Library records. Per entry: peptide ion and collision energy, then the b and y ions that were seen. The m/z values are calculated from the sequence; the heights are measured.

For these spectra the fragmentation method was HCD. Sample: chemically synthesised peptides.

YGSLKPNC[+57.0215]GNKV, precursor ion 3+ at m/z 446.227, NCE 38
118.086 8% "y1"
221.092 29% "b2"
246.181 24% "y2"
308.124 8% "b3"
360.224 5% "y3"
394.690 6% "y7^2"
417.246 9% "y4"
458.737 5% "y8^2"
577.276 23% "y5"
691.319 20% "y6"
788.372 100% "y7"
916.467 15% "y8"

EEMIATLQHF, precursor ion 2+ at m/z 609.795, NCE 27
166.086 100% "y1"
259.092 18% "b2"
303.145 15% "y2"
390.133 11% "b3"
544.288 11% "y4"
645.336 15% "y5"
716.373 44% "y6"
960.497 10% "y8"
1053.503 15% "b9"

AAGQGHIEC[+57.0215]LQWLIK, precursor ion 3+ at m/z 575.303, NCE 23
143.081 19% "b2"
147.113 3% "y1"
200.103 2% "b3"
260.197 2% "y2"
328.162 1% "b4"
373.281 1% "y3"
382.688 1% "b8^2"
462.703 2% "b9^2"
480.770 1% "y7^2"
559.360 3% "y4"
583.275 2% "b11^2"
676.314 2% "b12^2"
687.419 5% "y5"
698.874 9% "y11^2"
732.856 2% "b13^2"
762.903 5% "y12^2"
791.414 100% "y13^2"
800.503 3% "y6"
826.932 21% "y14^2"
924.399 2% "b9"
960.534 3% "y7"
1089.576 2% "y8"
1202.660 1% "y9"

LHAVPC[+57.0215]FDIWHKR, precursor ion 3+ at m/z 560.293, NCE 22
175.119 6% "y1"
220.640 1% "y3^2"
251.150 56% "b2"
303.214 3% "y2"
313.680 3% "y4^2"
322.187 14% "b3"
370.222 10% "y5^2"
421.256 12% "b4"
440.273 5% "y3"
470.721 1% "b8^2"
581.285 1% "y8^2"
626.352 10% "y4"
629.811 70% "y9^2"
678.339 2% "b6"
679.345 19% "y10^2"
688.832 1% "b11^2"
714.864 100% "y11^2"
739.436 2% "y5"
752.880 4% "b12^2"
783.393 3% "y12^2"
854.463 3% "y6"
940.435 6% "b8"
1001.532 1% "y7"
1053.519 2% "b9"
1258.615 3% "y9"

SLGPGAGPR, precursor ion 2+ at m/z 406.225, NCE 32
175.119 2% "y1"
200.619 1% "y4^2"
201.123 22% "b2"
229.130 1% "y5^2"
258.145 5% "b3"
272.172 2% "y2"
277.656 51% "y6^2"
306.167 8% "y7^2"
329.193 15% "y3"
362.709 1% "y8^2"
400.230 10% "y4"
457.252 52% "y5"
483.256 1% "b6"
554.305 25% "y6"
611.326 100% "y7"
724.410 1% "y8"

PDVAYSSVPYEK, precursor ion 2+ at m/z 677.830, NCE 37
147.113 8% "y1"
213.087 98% "b2"
276.155 19% "y2"
312.155 38% "b3"
383.193 13% "b4"
439.219 10% "y3"
536.271 100% "y4"
546.256 2% "b5"
633.288 2% "b6"
635.340 5% "y5"
722.372 3% "y6"
809.404 8% "y7"
972.467 6% "y8"
1043.504 5% "y9"
1142.573 1% "y10"
1257.600 2% "y11"

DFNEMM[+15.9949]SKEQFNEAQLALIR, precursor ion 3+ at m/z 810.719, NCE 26
175.119 57% "y1"
263.103 39% "b2"
288.203 28% "y2"
377.146 17% "b3"
401.287 32% "y3"
472.324 80% "y4"
506.188 32% "b4"
564.720 15% "b9^2"
585.408 85% "y5"
628.750 24% "b10^2"
702.284 16% "b11^2"
713.467 87% "y6"
780.431 31% "y13^2"
784.264 18% "b6"
784.504 100% "y7"
823.827 33% "b13^2"
897.464 19% "y15^2"
913.547 50% "y8"
962.985 41% "y16^2"
1027.589 57% "y9"
1084.527 34% "y18^2"
1174.658 16% "y10"

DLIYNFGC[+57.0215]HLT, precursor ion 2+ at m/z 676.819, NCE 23
120.066 1% "y1"
229.118 81% "b2"
233.150 2% "y2"
342.202 72% "b3"
370.208 7% "y3"
424.690 1% "y7^2"
505.266 12% "b4"
506.221 14% "y8^2"
530.239 6% "y4"
560.748 3% "b9^2"
562.763 47% "y9^2"
587.261 33% "y5"
617.290 3% "b10^2"
619.305 7% "y10^2"
619.309 7% "b5"
734.329 26% "y6"
766.377 8% "b6"
823.398 1% "b7"
848.372 50% "y7"
983.429 1% "b8"
1011.435 100% "y8"
1120.488 1% "b9"
1124.519 17% "y9"
1233.572 1% "b10"

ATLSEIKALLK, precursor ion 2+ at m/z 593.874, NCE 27
147.113 33% "y1"
173.092 31% "b2"
260.197 15% "y2"
286.176 5% "b3"
373.281 6% "y3"
444.318 12% "y4"
451.289 30% "y8^2"
507.832 100% "y9^2"
558.355 35% "y10^2"
572.413 16% "y5"
615.335 8% "b6"
685.497 28% "y6"
814.540 33% "y7"
901.572 96% "y8"
927.551 31% "b9"
1014.656 46% "y9"
1040.635 19% "b10"

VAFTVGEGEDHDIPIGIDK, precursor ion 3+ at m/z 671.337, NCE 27
147.113 6% "y1"
171.113 44% "b2"
262.140 11% "y2"
318.181 12% "b3"
375.224 2% "y3"
419.229 11% "b4"
432.245 10% "y4"
518.297 3% "b5"
561.793 3% "y10^2"
626.314 2% "y11^2"
642.382 31% "y6"
654.825 13% "y12^2"
719.346 9% "y13^2"
747.857 100% "y14^2"
755.466 5% "y7"
797.391 79% "y15^2"
847.915 72% "y16^2"
870.493 5% "y8"
921.449 83% "y17^2"
956.968 29% "y18^2"
1007.552 3% "y9"
1122.579 3% "y10"
1308.643 2% "y12"
1494.707 2% "y14"

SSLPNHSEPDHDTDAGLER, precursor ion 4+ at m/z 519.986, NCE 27
175.071 13% "b2"
175.119 5% "y1"
288.155 2% "b3"
304.162 3% "y2"
474.267 6% "y4"
526.897 5% "y14^3"
545.304 8% "y5"
564.912 2% "y15^3"
591.927 10% "b17^3"
597.263 100% "y16^3"
601.265 12% "b11^2"
613.276 4% "y11^2"
634.957 50% "y17^3"
660.331 10% "y6"
663.968 15% "y18^3"
721.313 5% "y13^2"
761.379 3% "y7"
789.843 3% "y14^2"
876.406 2% "y8"

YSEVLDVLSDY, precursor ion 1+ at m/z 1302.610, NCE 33
182.081 9% "y1"
251.103 28% "b2"
297.108 10% "y2"
380.145 100% "b3"
384.140 8% "y3"
479.214 87% "b4"
497.224 5% "y4"
592.298 26% "b5"
596.293 2% "y5"
707.325 70% "b6"
806.393 20% "b7"
919.477 3% "b8"